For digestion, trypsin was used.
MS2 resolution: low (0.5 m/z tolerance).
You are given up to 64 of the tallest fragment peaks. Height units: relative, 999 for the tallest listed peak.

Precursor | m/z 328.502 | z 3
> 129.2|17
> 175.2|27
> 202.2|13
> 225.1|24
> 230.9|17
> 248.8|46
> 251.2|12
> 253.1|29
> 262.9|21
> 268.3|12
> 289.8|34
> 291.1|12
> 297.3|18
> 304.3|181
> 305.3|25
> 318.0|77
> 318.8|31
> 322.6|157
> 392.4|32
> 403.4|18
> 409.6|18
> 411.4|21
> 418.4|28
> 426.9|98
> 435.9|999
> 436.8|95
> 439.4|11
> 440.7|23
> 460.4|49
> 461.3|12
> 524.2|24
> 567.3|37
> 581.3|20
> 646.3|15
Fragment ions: 175.2 is y1; 262.9 is b5 2+; 304.3 is y2; 322.6 is parent-H2O 3+; 392.4 is y7 2+; 426.9 is y8-H2O 2+; 435.9 is y8 2+; 460.4 is y4; 461.3 is y4 isotope; 524.2 is b5; 581.3 is b6
Best match: ISHGEGVER
Posterior probability: 0.99
Mods: none | Formula: C40H66N14O15 | Matched intensity: 72% | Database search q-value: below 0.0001 | Precursor neutral mass: 982.484 Da | Residues the ladder does not order: H3-E5